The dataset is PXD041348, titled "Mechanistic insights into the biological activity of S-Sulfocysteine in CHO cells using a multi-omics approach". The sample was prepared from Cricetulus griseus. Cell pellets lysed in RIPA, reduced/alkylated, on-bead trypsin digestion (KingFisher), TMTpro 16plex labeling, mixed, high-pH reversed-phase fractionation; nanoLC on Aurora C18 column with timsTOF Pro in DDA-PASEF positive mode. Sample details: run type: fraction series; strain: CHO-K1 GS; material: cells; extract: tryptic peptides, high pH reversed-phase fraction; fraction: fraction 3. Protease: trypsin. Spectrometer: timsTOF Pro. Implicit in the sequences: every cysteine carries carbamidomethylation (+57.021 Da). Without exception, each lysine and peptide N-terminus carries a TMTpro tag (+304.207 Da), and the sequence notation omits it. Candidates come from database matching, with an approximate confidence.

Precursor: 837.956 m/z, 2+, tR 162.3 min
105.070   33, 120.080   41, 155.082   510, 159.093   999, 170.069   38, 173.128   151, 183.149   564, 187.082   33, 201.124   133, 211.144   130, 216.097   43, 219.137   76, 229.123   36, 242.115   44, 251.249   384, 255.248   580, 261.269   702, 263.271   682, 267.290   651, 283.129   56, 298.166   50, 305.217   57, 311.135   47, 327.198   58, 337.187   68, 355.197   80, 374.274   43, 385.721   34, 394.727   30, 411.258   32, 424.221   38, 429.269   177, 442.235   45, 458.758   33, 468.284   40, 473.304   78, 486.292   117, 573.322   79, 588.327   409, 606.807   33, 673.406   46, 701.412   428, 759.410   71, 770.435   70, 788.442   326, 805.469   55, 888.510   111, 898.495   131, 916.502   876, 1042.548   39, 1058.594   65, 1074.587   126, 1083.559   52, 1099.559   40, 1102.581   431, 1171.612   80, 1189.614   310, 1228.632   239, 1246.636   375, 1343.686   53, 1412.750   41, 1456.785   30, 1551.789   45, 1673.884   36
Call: PADISQWSGPLSL, 99%
Mods: only the fixed ones
Elemental formula: C70[13C]7H120N16[15N]2O23
Theoretical neutral mass: 1673.8949 Da
Intensity explained: 61%
Bonds covered: 10 of 12
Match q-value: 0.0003
Species: Cricetulus griseus
Termini: one end was not made by the enzyme
Order not fixed by the main ion series: P1-A2, S12-L13
Fragment annotation:
  429.269 y4
  486.292 y5
  573.322 y6
  473.304 b2
  588.327 b3
  701.412 b4
  788.442 b5
  916.502 b6
  1102.581 b7
  1189.614 b8
  1246.636 b9
  1343.686 b10
  1456.785 b11
  201.124 y2-H2O
  411.258 y4-H2O
  468.284 y5-H2O
  770.435 b5-H2O
  898.495 b6-H2O
  1171.612 b8-H2O
  1228.632 b9-H2O
  374.274 a1
  888.510 a6
  1074.587 a7
  155.082 GP internal
  183.149 PL-CO internal
  211.144 PL internal
  216.097 SQ internal
  242.115 SGP internal
  355.197 SGPL internal
  159.093 immonium W